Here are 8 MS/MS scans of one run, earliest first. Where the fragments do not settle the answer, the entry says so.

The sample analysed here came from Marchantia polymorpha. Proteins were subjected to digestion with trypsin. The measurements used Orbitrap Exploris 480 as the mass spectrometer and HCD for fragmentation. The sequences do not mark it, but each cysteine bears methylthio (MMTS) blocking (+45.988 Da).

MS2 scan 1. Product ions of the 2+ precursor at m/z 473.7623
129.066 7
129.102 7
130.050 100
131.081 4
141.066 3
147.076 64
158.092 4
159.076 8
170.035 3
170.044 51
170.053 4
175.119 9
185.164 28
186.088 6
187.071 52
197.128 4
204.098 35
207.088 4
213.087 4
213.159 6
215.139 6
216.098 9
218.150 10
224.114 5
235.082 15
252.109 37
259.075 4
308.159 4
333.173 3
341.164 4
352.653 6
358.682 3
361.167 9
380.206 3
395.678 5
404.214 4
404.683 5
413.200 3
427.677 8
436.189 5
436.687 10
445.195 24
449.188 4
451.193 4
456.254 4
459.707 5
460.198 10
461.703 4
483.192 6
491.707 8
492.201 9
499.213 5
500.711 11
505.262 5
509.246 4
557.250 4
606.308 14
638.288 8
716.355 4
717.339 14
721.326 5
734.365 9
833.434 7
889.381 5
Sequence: IVQTTADAK (good)
Peak annotations:
129.066 7 unassigned
129.102 7 y1-H2O
130.050 100 unassigned
131.081 4 unassigned
141.066 3 unassigned
147.076 64 unassigned
158.092 4 unassigned
159.076 8 unassigned
170.035 3 unassigned
170.044 51 unassigned
170.053 4 unassigned
175.119 9 unassigned
185.164 28 a2
186.088 6 unassigned
187.071 52 unassigned
197.128 4 unassigned
204.098 35 unassigned
207.088 4 unassigned
213.087 4 unassigned
213.159 6 b2
215.139 6 unassigned
216.098 9 unassigned
218.150 10 y2
224.114 5 unassigned
235.082 15 unassigned
252.109 37 unassigned
259.075 4 unassigned
308.159 4 unassigned
333.173 3 y3
341.164 4 unassigned
352.653 6 unassigned
358.682 3 y7-H2O++
361.167 9 unassigned
380.206 3 unassigned
395.678 5 unassigned
404.214 4 y4
404.683 5 unassigned
413.200 3 unassigned
427.677 8 unassigned
436.189 5 unassigned
436.687 10 unassigned
445.195 24 unassigned
449.188 4 unassigned
451.193 4 unassigned
456.254 4 unassigned
459.707 5 unassigned
460.198 10 unassigned
461.703 4 unassigned
483.192 6 unassigned
491.707 8 unassigned
492.201 9 unassigned
499.213 5 unassigned
500.711 11 unassigned
505.262 5 y5
509.246 4 unassigned
557.250 4 unassigned
606.308 14 y6
638.288 8 unassigned
716.355 4 y7-H2O
717.339 14 y7-NH3
721.326 5 unassigned
734.365 9 y7
833.434 7 y8
889.381 5 unassigned

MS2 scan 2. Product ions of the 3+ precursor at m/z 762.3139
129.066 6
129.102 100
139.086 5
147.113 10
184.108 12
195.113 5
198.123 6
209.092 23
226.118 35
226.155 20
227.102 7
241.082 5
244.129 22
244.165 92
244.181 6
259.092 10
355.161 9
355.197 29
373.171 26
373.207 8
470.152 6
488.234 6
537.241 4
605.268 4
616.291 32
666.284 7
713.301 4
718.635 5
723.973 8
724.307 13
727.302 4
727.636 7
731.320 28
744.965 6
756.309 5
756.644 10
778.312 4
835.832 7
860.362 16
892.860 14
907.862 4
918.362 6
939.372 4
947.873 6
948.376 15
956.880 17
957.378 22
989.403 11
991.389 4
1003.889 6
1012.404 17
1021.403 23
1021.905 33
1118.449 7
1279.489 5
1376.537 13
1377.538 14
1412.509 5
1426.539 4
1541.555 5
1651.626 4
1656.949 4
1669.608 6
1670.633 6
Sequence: unidentified

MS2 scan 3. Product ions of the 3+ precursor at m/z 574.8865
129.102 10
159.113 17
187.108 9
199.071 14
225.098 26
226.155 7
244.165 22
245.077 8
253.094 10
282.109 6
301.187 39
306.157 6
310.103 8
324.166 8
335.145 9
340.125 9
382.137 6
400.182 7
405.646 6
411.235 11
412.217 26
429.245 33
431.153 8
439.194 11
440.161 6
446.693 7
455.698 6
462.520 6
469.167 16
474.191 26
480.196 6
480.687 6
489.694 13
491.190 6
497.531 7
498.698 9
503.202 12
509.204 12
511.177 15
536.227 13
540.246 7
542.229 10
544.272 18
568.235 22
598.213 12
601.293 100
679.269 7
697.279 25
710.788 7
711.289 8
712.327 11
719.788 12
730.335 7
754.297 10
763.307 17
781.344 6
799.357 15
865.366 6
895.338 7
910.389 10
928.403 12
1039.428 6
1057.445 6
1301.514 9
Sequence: none found

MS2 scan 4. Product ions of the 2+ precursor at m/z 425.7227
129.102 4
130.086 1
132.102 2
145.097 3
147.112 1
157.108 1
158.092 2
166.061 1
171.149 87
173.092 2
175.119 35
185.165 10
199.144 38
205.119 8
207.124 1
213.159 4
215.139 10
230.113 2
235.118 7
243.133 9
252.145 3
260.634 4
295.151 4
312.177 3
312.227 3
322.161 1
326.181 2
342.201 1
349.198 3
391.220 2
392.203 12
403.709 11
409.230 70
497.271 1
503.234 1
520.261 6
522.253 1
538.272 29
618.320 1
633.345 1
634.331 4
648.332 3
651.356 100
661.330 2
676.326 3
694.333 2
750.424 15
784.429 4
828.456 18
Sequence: no peptide assigned
Some peaks fit a peptide that may have been co-isolated: VVIEPHR (2+, m/z 425.25): 175.119 (y1), 199.144 (b2), 312.177 (y2), 312.227 (b3), 409.230 (y3), 538.272 (y4), 651.356 (y5), 750.424 (y6)

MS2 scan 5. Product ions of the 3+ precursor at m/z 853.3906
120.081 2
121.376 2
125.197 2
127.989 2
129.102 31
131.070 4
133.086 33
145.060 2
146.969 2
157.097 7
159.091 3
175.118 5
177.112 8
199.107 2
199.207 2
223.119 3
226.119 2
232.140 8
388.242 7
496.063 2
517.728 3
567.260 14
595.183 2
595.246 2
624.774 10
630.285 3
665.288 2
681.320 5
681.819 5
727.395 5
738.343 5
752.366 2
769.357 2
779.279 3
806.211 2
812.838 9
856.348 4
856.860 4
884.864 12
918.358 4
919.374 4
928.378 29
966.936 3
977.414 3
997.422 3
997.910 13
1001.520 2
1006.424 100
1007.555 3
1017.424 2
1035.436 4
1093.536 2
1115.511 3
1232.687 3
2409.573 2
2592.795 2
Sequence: no peptide assigned

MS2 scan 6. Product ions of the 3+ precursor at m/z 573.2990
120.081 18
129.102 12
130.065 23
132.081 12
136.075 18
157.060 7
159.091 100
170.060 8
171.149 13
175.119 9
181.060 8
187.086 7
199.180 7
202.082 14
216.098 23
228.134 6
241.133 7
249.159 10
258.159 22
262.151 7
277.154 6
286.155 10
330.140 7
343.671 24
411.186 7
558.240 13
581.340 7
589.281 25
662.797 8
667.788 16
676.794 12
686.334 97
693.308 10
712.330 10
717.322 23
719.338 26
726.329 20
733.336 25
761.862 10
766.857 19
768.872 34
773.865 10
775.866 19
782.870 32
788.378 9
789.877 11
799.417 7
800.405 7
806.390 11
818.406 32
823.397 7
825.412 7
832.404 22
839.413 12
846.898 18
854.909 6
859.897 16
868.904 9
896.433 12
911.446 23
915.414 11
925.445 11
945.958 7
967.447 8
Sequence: YLTADELLIPPSEEK (good)
Peak annotations:
120.081 18 unassigned
129.102 12 y1-H2O
130.065 23 unassigned
132.081 12 unassigned
136.075 18 Imm-Y
157.060 7 unassigned
159.091 100 unassigned
170.060 8 unassigned
171.149 13 unassigned
175.119 9 unassigned
181.060 8 unassigned
187.086 7 unassigned
199.180 7 unassigned
202.082 14 unassigned
216.098 23 unassigned
228.134 6 unassigned
241.133 7 unassigned
249.159 10 a2
258.159 22 unassigned
262.151 7 unassigned
277.154 6 b2
286.155 10 unassigned
330.140 7 unassigned
343.671 24 y6++
411.186 7 internal PPSE
558.240 13 unassigned
581.340 7 unassigned
589.281 25 y5
662.797 8 unassigned
667.788 16 unassigned
676.794 12 unassigned
686.334 97 y6
693.308 10 b6
712.330 10 unassigned
717.322 23 unassigned
719.338 26 unassigned
726.329 20 unassigned
733.336 25 unassigned
761.862 10 unassigned
766.857 19 unassigned
768.872 34 unassigned
773.865 10 unassigned
775.866 19 unassigned
782.870 32 unassigned
788.378 9 b7-H2O
789.877 11 unassigned
799.417 7 y7
800.405 7 unassigned
806.390 11 b7
818.406 32 unassigned
823.397 7 unassigned
825.412 7 unassigned
832.404 22 unassigned
839.413 12 unassigned
846.898 18 unassigned
854.909 6 unassigned
859.897 16 unassigned
868.904 9 unassigned
896.433 12 unassigned
911.446 23 unassigned
915.414 11 unassigned
925.445 11 unassigned
945.958 7 unassigned
967.447 8 unassigned

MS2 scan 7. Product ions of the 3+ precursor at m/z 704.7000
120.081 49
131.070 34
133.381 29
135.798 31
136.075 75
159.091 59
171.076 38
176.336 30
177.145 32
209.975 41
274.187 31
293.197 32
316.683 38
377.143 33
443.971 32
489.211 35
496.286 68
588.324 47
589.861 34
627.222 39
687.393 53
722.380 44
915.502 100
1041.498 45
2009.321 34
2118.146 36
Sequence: RPIEPEFGDGVDIVQWVR (good)
Peak annotations:
120.081 49 Imm-F
131.070 34 unassigned
133.381 29 unassigned
135.798 31 unassigned
136.075 75 unassigned
159.091 59 Imm-W
171.076 38 unassigned
176.336 30 unassigned
177.145 32 unassigned
209.975 41 unassigned
274.187 31 y2
293.197 32 unassigned
316.683 38 unassigned
377.143 33 internal FGDG
443.971 32 unassigned
489.211 35 unassigned
496.286 68 b4
588.324 47 y4
589.861 34 unassigned
627.222 39 unassigned
687.393 53 y5
722.380 44 b6
915.502 100 y7
1041.498 45 b9
2009.321 34 unassigned
2118.146 36 unassigned

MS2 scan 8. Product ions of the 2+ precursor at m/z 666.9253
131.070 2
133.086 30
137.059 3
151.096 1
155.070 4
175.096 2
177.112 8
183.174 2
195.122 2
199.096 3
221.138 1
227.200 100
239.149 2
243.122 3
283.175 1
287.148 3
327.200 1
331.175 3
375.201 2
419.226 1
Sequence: none found